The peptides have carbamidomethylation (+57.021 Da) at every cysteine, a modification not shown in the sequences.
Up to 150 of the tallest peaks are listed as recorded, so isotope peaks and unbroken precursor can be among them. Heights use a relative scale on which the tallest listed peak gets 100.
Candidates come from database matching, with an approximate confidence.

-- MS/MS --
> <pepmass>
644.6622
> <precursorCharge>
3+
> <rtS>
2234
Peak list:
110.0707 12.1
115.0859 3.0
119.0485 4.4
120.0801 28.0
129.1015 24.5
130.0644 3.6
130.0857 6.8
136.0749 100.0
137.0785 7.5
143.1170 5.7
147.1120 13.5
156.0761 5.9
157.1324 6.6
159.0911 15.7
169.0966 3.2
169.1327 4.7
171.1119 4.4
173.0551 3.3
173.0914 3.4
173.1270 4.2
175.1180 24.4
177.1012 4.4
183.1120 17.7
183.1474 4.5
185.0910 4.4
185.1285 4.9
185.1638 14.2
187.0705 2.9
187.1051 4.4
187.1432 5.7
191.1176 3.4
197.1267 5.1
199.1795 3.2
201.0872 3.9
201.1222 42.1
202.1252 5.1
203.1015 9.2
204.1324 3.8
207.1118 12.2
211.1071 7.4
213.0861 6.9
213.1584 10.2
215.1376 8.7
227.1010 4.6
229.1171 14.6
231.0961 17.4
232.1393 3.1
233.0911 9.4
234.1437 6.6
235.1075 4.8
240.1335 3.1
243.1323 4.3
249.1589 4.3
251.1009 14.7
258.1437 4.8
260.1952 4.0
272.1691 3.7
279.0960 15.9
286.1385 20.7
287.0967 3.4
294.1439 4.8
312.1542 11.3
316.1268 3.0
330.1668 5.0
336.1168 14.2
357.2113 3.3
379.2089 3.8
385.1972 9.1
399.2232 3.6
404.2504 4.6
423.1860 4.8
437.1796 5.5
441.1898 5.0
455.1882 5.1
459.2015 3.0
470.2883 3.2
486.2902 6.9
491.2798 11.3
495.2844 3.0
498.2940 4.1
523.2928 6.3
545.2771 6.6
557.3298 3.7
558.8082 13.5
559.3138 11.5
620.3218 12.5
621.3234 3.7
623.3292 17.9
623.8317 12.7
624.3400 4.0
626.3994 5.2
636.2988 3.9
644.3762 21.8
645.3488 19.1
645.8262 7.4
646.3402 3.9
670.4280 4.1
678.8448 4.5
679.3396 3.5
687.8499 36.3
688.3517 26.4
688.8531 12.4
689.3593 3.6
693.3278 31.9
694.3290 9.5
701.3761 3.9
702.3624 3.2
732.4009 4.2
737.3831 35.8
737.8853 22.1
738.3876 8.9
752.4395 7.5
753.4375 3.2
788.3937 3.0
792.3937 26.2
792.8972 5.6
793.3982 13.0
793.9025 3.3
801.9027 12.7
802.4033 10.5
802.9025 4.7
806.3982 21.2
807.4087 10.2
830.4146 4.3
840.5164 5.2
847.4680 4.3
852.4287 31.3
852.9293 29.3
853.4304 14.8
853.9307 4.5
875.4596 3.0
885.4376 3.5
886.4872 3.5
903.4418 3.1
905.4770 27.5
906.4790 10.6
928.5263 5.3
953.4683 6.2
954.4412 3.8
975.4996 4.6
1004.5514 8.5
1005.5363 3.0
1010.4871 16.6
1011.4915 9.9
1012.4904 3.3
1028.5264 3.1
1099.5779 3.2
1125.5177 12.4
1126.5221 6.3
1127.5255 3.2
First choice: EVTEVEEAFEPVRIER
Estimated confidence: 99%
Precursor error: +0.6 ppm
Explained intensity: 34%
Cleavages seen: 8 of 15
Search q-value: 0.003
Residues whose order the peaks leave open: E1-V2, F9-E15
Ion assignments: 120.08 is imm(F) | 175.12 is y1 | 201.12 is a2 | 202.13 is a2 13C | 211.11 is b2-H2O | 229.12 is b2 | 312.15 is b3-H2O | 330.17 is b3 | 459.20 is b4 | 523.29 is y8++ | 558.81 is y9++ | 559.31 is y9++ 13C | 623.33 is y10++ | 623.83 is y10++ 13C | 678.84 is y11-H2O++ | 687.85 is y11++ | 688.35 is y11++ 13C | 688.85 is y11++ 13C2 | 689.36 is y11++ 13C3 | 737.38 is y12++ | 737.89 is y12++ 13C | 738.39 is y12++ 13C2 | 752.44 is y6-NH3 | 753.44 is y6-NH3 13C | 801.90 is y13++ | 802.40 is y13++ 13C | 802.90 is y13++ 13C2 | 806.40 is b14-NH3++ | 852.43 is y14++ | 852.93 is y14++ 13C | 853.43 is y14++ 13C2 | 853.93 is y14++ 13C3 | 1099.58 is y9-NH3

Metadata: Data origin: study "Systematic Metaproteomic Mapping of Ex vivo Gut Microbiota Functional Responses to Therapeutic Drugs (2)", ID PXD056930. Sample details: organism: human gut metagenome; material: feces (ex vivo cultured gut microbiota). Digestion protease: trypsin. For these measurements the instrument was Orbitrap Exploris 480 and fragmentation was done by HCD.